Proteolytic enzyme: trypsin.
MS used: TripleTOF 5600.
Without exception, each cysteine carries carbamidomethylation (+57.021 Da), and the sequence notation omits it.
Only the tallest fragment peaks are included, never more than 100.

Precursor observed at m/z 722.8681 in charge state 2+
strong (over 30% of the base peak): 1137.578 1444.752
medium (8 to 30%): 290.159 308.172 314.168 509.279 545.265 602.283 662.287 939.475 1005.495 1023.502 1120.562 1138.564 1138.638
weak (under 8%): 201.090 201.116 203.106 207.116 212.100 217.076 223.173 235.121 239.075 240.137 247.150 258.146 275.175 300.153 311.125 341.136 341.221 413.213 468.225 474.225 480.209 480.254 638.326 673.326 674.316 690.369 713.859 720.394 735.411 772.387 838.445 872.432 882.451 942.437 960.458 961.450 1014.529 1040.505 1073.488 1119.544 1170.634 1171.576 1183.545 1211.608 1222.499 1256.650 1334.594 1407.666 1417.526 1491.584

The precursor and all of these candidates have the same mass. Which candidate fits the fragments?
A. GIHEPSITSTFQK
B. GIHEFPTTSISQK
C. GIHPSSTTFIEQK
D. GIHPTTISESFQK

D.

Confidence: very likely
Identified fragments: int HP (235.12), y2-NH3 (258.15), y2 (275.18), b3-H2O (290.16), int PTT (300.15), b3 (308.17), y4 (509.28), y5 (638.33), precursor-H2O²⁺ (713.86), b7 (720.39), y7 (838.45), y8 (939.48), b10-H2O (1005.50), b10 (1023.50), y9 (1040.51), y10-NH3 (1120.56), y10 (1137.58), y11-H2O (1256.65), precursor (1444.75)